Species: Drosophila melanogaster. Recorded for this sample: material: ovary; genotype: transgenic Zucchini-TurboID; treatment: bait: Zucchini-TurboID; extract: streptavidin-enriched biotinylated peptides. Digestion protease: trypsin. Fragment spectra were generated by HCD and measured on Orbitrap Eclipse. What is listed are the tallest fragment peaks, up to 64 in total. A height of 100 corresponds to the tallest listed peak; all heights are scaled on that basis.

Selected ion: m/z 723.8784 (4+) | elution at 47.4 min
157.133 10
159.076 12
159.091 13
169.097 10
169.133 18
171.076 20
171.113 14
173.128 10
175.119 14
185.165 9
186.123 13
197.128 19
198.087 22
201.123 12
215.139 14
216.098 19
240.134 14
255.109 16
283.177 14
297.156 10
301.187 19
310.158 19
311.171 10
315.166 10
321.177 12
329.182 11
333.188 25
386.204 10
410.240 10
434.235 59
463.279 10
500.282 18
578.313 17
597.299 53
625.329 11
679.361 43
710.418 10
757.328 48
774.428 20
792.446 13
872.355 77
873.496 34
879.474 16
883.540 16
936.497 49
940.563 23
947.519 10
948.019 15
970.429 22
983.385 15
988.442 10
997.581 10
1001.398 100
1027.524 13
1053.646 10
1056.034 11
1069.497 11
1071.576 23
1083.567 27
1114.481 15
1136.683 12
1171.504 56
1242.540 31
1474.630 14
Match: GTGIVSAPVPK(cam)KLLTMAGIEDC(cam)YTSAR
Confidence in the match: long shot, 10%
Runners-up: GTGIVSAPVPKK(cam)LLTMAGIEDC(cam)YTSAR [long shot, 10%]; (cam)-GTGIVSAPVPKKLLTMAGIEDC(cam)YTSAR [long shot, 10%]
The doubt is over which residue is modified.
Precursor neutral mass: 2891.484 Da
Peak labels (first sequence):
157.133 10 ?
159.076 12 b2
159.091 13 ?
169.097 10 AP internal
169.133 18 PV-CO internal
171.076 20 ?
171.113 14 GI internal
173.128 10 ?
175.119 14 y1
185.165 9 ?
186.123 13 ?
197.128 19 PV internal
198.087 22 b3-H2O
201.123 12 ?
215.139 14 LT internal
216.098 19 b3
240.134 14 ?
255.109 16 ?
283.177 14 PK(cam) internal
297.156 10 ?
301.187 19 a4
310.158 19 ?
311.171 10 b4-H2O
315.166 10 ?
321.177 12 ?
329.182 11 b4
333.188 25 y3
386.204 10 ?
410.240 10 b5-H2O
434.235 59 y4
463.279 10 ?
500.282 18 ?
578.313 17 ?
597.299 53 y5
625.329 11 ?
679.361 43 ?
710.418 10 ?
757.328 48 y6
774.428 20 ?
792.446 13 ?
872.355 77 y7
873.496 34 ?
879.474 16 ?
883.540 16 ?
936.497 49 ?
940.563 23 ?
947.519 10 ?
948.019 15 ?
970.429 22 ?
983.385 15 y8-H2O
988.442 10 ?
997.581 10 ?
1001.398 100 y8
1027.524 13 ?
1053.646 10 ?
1056.034 11 y18++
1069.497 11 ?
1071.576 23 ?
1083.567 27 ?
1114.481 15 y9
1136.683 12 ?
1171.504 56 y10
1242.540 31 y11
1474.630 14 y13